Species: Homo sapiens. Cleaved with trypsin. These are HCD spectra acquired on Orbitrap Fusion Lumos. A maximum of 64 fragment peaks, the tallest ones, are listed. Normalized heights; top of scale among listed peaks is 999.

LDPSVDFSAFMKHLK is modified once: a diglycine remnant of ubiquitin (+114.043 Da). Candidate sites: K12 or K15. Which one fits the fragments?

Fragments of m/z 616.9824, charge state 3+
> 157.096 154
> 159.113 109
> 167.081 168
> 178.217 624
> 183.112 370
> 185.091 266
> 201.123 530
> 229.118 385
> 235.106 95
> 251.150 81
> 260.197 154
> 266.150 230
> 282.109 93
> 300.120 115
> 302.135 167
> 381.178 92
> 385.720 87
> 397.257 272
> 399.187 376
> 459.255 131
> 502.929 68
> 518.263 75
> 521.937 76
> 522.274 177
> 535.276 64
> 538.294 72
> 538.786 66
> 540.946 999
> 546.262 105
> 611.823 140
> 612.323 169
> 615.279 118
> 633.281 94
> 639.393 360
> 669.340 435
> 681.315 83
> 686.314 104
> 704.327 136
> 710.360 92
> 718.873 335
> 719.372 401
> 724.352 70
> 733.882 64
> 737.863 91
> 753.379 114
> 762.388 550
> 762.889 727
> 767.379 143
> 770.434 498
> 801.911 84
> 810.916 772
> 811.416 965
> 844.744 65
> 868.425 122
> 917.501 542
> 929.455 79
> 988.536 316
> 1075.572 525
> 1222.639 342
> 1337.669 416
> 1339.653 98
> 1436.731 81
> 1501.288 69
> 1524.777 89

With the modification at K12, the peptide reads LDPSVDFSAFMK[GG]HLK. There is a fit between y2 at 260.197 and y3 at 397.257 and K12, and none between y2 at 260.197 and y3 at 397.257 and K15.

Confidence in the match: 0.99
Assigned peaks: 157.10 is int(PS-CO), 167.08 is int(PS-H2O), 185.09 is int(PS), 201.12 is a2, 229.12 is b2, 235.11 is int(FS), 251.15 is int(HL), 260.20 is y2, 282.11 is int(DPS-H2O), 300.12 is int(DPS), 302.14 is int(SVD), 385.72 is y5++, 397.26 is y3, 399.19 is int(DPSV), 459.26 is y6++, 538.29 is y8++, 540.95 is y13+++, 611.82 is y9++, 612.32 is y9++ isotope, 639.39 is y4, 669.34 is y10++, 710.36 is y11-NH3++, 718.87 is y11++, 719.37 is y11++ isotope, 753.38 is y12-H2O++, 762.39 is y12++, 762.89 is y12++ isotope, 770.43 is y5, 801.91 is y13-H2O++, 810.92 is y13++, 811.42 is y13++ isotope, 868.43 is y14++, 917.50 is y6, 988.54 is y7, 1075.57 is y8, 1222.64 is y9, 1337.67 is y10, 1436.73 is y11